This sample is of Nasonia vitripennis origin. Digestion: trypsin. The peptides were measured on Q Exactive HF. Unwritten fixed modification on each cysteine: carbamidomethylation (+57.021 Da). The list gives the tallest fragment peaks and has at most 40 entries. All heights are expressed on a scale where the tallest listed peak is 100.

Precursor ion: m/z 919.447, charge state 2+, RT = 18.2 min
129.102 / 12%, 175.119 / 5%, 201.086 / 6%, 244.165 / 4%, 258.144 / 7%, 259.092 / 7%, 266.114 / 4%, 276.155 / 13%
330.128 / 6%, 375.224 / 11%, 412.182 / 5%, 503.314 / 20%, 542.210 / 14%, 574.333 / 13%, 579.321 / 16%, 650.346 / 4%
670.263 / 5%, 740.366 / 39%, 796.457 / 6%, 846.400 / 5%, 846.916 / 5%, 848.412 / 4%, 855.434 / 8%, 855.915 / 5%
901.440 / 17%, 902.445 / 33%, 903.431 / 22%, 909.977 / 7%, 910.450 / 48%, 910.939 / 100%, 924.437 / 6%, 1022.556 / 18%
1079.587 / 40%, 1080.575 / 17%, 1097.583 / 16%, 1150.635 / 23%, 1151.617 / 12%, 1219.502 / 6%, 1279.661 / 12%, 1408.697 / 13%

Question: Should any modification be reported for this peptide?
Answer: No, none to report.

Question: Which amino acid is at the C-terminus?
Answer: It is lysine (K).

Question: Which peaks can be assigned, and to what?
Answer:
276.16: y2 +EK
375.22: y3 +V
503.31: y4 +K
796.46: y7 +GHV
1022.56: y9 +PE
1079.59: y10 +G
1150.64: y11 +A
1279.66: y12 +E
1408.70: y13 +E
855.43: y16^2+ +TAE
846.40: b16^2+
129.10: y1-H2O
258.14: y2-H2O
846.92: y16-NH3^2+
412.18: b4-H2O
542.21: b5-NH3
670.26: b6-H2O
1219.50: b12-NH3
910.45: prec-H2O^2+
910.94: prec-NH3^2+
201.09: int(AE)
259.09: int(EE)
330.13: int(AEE)

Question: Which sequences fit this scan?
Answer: QTAEEEAGPEGHVKVEK
Est. probability: 0.99
Lower-ranked matches: none found

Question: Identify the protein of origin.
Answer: Obscurin (A0A7M7QAM3), residues 2889 to 2905; the same sequence is also encoded elsewhere (other genes: 7).